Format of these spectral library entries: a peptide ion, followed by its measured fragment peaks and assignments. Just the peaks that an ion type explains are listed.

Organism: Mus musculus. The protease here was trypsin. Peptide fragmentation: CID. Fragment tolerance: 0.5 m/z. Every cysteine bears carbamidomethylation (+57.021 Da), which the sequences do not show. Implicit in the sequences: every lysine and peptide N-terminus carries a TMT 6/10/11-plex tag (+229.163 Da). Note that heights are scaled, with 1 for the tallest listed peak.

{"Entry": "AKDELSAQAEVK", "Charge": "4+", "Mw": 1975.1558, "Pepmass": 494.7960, "MZ": [338.24, 376.15, 377.12, 475.22, 476.35, 508.33, 551.85, 587.39, 604.27, 605.23, 651.35, 686.86, 751.42], "I": [0.168, 1.000, 0.120, 0.697, 0.145, 0.201, 0.169, 0.270, 0.252, 0.064, 0.961, 0.527, 0.796], "ion": ["y4^2+", "y1", "y1 iso1", "y2", "y2 iso1", "b5^2+", "b6^2+", "b7^2+", "y3", "y3 iso1", "b8^2+", "b9^2+", "b10^2+"]}
Chance of being right: 0.99

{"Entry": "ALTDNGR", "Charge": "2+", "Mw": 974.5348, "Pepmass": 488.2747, "MZ": [175.07, 301.12, 346.11, 414.22, 479.41, 515.23, 562.07, 630.13, 631.16, 675.10, 676.06, 744.15], "I": [0.040, 0.053, 0.875, 0.071, 0.267, 0.048, 0.029, 1.000, 0.129, 0.067, 0.015, 0.034], "ion": ["y1", "b1", "y3", "b2", "precursor-H2O^2+", "b3", "y5", "b4", "b4 iso1", "y6", "y6 iso1", "b5"]}
Chance of being right: 0.99

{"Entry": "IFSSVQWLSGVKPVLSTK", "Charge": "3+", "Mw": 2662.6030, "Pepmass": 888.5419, "MZ": [343.15, 490.21, 564.19, 577.19, 615.94, 658.89, 664.30, 677.20, 694.00, 737.40, 763.21, 764.16, 794.16, 873.35, 874.36, 882.53, 891.25, 892.26, 896.45, 951.46, 994.48, 1044.30, 1050.60, 1077.40, 1087.86, 1094.15, 1161.64, 1190.45, 1191.43, 1230.78, 1231.79, 1277.53, 1278.64, 1386.67, 1433.58, 1473.65, 1474.60], "I": [0.125, 0.140, 0.198, 0.090, 0.559, 0.109, 0.127, 0.141, 0.491, 0.321, 0.196, 0.078, 0.264, 1.000, 0.651, 0.296, 0.219, 0.145, 0.787, 0.403, 0.236, 0.275, 0.234, 0.124, 0.456, 0.120, 0.820, 0.176, 0.161, 0.175, 0.159, 0.100, 0.091, 0.077, 0.093, 0.092, 0.086], "ion": ["b1", "b2", "y3", "b3", "y7^2+", "b10-H2O^2+", "b4", "y4", "y9^2+", "y10^2+", "b5", "b5 iso1", "y11^2+", "y6", "y6 iso1", "precursor-H2O^3+", "b6", "b6 iso1", "b12^2+", "y13^2+", "b14^2+", "y15^2+", "b15^2+", "b7", "y16^2+", "b16^2+", "y17^2+", "b8", "b8 iso1", "y7", "y7 iso1", "b9", "b9 iso1", "y9", "b11", "y10", "y10 iso1"]}
Chance of being right: 0.99

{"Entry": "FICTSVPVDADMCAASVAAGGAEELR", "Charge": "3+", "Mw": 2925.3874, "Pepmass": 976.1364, "MZ": [417.06, 546.12, 617.06, 674.13, 675.18, 731.14, 732.29, 802.17, 803.14, 873.19, 874.19, 898.87, 934.77, 937.22, 938.20, 972.23, 995.19, 1018.59, 1027.50, 1059.36, 1063.45, 1098.50, 1127.21, 1155.93, 1191.00, 1565.48], "I": [0.042, 0.149, 0.099, 0.380, 0.115, 0.563, 0.239, 0.281, 0.095, 0.415, 0.138, 0.096, 0.321, 0.513, 0.285, 0.038, 0.030, 1.000, 0.061, 0.105, 0.648, 0.414, 0.174, 0.113, 0.141, 0.028], "ion": ["y3", "y4", "y5", "y6", "y6 iso1", "y7", "y7 iso1", "y8", "y8 iso1", "y9", "y9 iso1", "b14^2+", "b15^2+", "b6", "b6 iso1", "y10", "y20^2+", "b17-H2O^2+", "b17^2+", "y11", "b18^2+", "b19^2+", "b20^2+", "b21^2+", "b22^2+", "b12"]}
Chance of being right: 0.99